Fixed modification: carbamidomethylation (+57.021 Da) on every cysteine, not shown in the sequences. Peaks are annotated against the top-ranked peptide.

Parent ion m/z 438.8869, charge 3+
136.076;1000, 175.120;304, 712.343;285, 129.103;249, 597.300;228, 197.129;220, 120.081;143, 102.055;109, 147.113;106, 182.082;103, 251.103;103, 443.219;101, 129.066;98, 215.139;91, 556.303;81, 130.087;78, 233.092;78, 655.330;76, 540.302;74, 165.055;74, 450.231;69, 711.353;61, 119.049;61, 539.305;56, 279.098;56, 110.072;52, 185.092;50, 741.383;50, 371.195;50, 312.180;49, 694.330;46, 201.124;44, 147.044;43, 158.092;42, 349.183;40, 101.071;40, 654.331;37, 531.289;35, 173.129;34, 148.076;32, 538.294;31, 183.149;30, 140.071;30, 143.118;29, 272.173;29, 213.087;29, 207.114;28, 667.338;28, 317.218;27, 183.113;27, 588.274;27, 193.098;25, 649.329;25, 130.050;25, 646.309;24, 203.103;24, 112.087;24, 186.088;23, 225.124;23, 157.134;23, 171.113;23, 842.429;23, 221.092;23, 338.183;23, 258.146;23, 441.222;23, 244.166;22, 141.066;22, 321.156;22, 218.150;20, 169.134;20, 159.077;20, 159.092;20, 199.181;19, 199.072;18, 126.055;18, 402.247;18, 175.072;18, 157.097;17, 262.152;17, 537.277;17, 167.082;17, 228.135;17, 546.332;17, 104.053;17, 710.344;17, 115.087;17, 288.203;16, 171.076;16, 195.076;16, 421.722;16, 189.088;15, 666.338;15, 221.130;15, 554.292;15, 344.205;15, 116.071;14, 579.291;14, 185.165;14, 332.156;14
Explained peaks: 175.120 -> y1 | 312.180 -> y2 | 443.219 -> y3 | 556.303 -> y4 | 741.383 -> y6 | 371.195 -> y6++ | 842.429 -> y7 | 421.722 -> y7++ | 158.092 -> y1-NH3 | 538.294 -> y4-H2O | 667.338 -> y5-NH3 | 225.124 -> b2-H2O | 102.055 -> a1 | 215.139 -> a2 | 101.071 -> immonium Q | 104.053 -> immonium M | 110.072 -> immonium H | 112.087 -> immonium R-NH3
Call: EIETTGQIMHR
How sure: confident, 99%
Mods: none | Monoisotopic mass: 1313.6398 Da | Mass error: -0.7 ppm | Matched intensity: 19% | Backbone bonds with an ion: 6 of 10 | From protein: Nipped-B-like protein (NIPBL, Q6KC79) | Taxon: Homo sapiens | Measured neutral mass: 1313.639 Da | Order taken from the database: E1-T4, G6-Q7

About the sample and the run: This sample is of Homo sapiens origin. The digest was prepared with trypsin. Mass spectrometer: Q Exactive. The software merged each recognised isotope cluster into one peak at charge 1.